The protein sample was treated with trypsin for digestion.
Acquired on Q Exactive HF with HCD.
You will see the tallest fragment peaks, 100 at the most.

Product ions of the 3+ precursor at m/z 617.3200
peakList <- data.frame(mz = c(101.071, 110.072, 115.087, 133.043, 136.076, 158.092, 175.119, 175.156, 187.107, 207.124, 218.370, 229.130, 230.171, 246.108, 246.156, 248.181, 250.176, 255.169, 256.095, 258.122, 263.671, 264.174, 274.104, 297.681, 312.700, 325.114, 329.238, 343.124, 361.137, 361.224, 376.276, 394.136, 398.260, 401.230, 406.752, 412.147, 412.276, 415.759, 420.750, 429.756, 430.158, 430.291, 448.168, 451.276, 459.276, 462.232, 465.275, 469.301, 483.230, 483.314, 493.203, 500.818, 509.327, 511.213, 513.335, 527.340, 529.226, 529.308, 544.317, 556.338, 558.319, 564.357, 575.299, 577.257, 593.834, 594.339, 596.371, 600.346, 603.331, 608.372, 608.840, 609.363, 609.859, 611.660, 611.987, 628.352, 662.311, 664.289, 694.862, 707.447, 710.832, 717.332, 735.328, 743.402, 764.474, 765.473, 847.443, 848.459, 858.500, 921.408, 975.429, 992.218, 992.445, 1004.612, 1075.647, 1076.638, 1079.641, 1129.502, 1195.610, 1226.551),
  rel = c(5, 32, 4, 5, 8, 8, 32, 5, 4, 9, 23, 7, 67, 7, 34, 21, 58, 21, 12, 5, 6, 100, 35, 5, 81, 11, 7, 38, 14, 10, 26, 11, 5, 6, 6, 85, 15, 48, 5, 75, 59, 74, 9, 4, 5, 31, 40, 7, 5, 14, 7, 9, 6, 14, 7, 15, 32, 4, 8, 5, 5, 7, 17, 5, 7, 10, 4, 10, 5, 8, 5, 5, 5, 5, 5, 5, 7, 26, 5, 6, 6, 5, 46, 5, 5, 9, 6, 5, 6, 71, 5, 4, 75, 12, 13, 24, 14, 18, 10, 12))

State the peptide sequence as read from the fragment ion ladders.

Precursor at m/z 617.3200 and 3+, hence neutral mass 1848.938 Da.

y-ion ladder, read starting at the C-terminus, from H2O plus a proton (19.018):
y1 175.119: +156.101 = R
y2 246.156: +71.037 = A
y4 462.232: +216.076 = a gap, perhaps D + T, or E + S
y5 577.257: +115.025 = D
y6 664.289: +87.032 = S
y7 735.328: +71.039 = A
y8 921.408: +186.080 = W
y9 992.445: +71.037 = A
y10 1129.502: +137.057 = H
y11 1226.551: +97.049 = P
How far from the last y ion to MH+? 623.39 = residues left unassigned

From a start of one proton (1.007), the b ions read from the N-terminal end:
b1 329.238: +328.231 = V with the terminal +229.16
b2 430.291: +101.053 = T
b3 527.340: +97.049 = P
b 858.500: +331.160 = residues left unassigned

Across the two ladders, b 527.340 to the complement of y 1226.551: 97.06 = P

Together the steps give [TMT6plex]-VTPPPHAWASD(216.076 Da)AR, with each open stretch written as its mass.

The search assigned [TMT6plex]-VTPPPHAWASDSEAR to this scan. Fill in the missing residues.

SE weighs 216.075, for the gap of 216.076.
Total: 1848.932 Da calculated, 1848.938 Da from the precursor.

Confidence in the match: 0.99
What each peak is:
992.445  y9
429.756  b6²⁺
430.291  b2
921.408  y8
230.171  intact tag
735.328  y7
465.275  b7²⁺
274.104  int. ASD
246.156  y2
110.072  immonium H
175.119  y1
462.232  y4
664.289  y6
1129.502  y10
527.340  b3
412.276  b2-H2O
361.137  int. ASDS
1226.551  y11
256.095  int. ASD-H2O
158.092  y1-NH3
662.311  y12²⁺
329.238  b1
229.130  y2-NH3
593.834  b9²⁺
710.832  y13²⁺
509.327  b3-H2O
858.500  b6
577.257  y5
558.319  b8²⁺
694.862  b11²⁺
420.750  b6-H2O²⁺